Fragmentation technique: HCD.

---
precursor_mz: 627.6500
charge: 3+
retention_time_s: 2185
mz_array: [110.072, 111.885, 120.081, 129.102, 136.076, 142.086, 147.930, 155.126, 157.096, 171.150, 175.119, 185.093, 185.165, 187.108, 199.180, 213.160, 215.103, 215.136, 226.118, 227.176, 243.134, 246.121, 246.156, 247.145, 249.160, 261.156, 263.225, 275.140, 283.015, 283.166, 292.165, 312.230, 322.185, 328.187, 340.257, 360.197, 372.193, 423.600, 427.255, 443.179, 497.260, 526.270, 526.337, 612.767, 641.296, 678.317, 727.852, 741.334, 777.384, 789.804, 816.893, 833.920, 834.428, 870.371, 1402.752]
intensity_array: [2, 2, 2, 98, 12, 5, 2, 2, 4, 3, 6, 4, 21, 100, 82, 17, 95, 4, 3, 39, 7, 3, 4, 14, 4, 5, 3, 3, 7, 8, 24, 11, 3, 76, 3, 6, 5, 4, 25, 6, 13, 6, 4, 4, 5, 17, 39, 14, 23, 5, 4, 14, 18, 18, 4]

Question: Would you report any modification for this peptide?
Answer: Yes, it carries deamidation on N1.

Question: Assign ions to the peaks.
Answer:
110.072	immonium H
175.119	y1
185.165	internal VL-28
187.108	a2
213.160	internal VL
215.103	b2
243.134	internal LE
246.156	y2
312.230	internal VLV
328.187	b3
360.197	y3
427.255	b4
497.260	y4
612.767	y10-18^2
678.317	y11^2
727.852	y12^2
741.334	y6
777.384	y13^2
833.920	y14^2
834.428	y14^2 M+1
870.371	y7

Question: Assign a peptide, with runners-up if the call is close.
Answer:
- N[+0.9840]VLVVLEDKEDEHNAR - 99%

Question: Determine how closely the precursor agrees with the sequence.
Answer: The error is +0.3 ppm relative to the theoretical m/z of 627.6498.

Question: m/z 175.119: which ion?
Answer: m/z 175.119 is assigned as y1, that is, the last residue (R), charge 1+.

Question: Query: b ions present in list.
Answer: b2, b3 and b4.

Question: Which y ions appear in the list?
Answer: y1, y2, y3, y4, y6, y7, y11, y12, y13 and y14.